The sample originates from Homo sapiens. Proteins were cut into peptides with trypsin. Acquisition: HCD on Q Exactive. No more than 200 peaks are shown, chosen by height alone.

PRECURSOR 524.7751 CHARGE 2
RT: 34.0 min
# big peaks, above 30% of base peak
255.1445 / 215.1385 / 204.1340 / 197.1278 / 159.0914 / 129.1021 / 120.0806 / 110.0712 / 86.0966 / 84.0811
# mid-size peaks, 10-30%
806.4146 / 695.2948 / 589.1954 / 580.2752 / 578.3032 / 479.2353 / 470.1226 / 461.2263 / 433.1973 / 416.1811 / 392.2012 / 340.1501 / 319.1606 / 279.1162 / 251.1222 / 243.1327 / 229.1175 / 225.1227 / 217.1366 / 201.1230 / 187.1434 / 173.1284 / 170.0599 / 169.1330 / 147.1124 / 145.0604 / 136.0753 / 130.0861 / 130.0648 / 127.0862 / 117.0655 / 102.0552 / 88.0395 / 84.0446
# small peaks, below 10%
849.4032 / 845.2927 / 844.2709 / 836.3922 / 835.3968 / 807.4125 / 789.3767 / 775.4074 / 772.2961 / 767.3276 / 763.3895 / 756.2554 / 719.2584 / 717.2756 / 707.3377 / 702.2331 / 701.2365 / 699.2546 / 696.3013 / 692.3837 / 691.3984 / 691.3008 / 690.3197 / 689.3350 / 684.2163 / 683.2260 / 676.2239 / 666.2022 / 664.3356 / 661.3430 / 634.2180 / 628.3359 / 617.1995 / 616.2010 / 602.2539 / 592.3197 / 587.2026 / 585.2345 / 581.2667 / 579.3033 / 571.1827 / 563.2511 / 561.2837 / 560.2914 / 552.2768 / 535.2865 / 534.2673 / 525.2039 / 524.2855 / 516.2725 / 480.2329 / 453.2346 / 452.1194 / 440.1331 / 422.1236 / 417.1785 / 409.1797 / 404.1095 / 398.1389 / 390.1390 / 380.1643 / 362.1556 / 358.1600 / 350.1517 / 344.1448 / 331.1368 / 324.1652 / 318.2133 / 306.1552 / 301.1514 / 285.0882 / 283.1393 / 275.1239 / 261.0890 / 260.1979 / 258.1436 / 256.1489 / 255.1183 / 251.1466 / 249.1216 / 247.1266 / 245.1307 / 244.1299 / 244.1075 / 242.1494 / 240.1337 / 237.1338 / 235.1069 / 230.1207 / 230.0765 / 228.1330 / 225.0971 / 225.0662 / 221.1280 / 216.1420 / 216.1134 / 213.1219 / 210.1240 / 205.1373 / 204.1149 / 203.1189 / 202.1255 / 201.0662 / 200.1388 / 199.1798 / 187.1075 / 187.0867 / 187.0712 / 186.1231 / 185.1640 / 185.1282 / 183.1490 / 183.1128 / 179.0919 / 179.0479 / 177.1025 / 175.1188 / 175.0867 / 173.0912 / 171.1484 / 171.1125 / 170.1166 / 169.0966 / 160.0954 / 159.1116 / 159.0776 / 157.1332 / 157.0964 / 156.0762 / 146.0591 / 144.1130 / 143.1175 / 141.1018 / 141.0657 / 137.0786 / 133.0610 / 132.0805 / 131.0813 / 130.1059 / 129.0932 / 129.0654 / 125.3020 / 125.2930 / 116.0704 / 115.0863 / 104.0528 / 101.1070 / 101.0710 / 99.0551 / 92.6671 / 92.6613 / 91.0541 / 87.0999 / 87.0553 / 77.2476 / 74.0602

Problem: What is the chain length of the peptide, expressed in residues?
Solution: A total of 9 residues.

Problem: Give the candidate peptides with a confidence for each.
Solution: ELDLVSHHV 99%

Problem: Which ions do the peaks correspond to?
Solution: L/I immonium (86.0966); a2 (215.1385); y2 (255.1445); H immonium (110.0712); y4 (479.2353); y7 (806.4146); y5 (578.3032); b2-18 (225.1227); E-18 immonium (84.0446); a1 (102.0552); y3 (392.2012); b3-18 (340.1501); D immonium (88.0395); y4-18 (461.2263); b2 (243.1327); int VSH (324.1652); int SHH (362.1556); b3 (358.1600); L/I immonium 13C (87.0999); y2-18 (237.1338); y5 13C (579.3033); a2 13C (216.1420); y7 13C (807.4125); y2 13C (256.1489); int SHH-18 (344.1448); int VSH-18 (306.1552); y5-18 (560.2914); b4-18 (453.2346)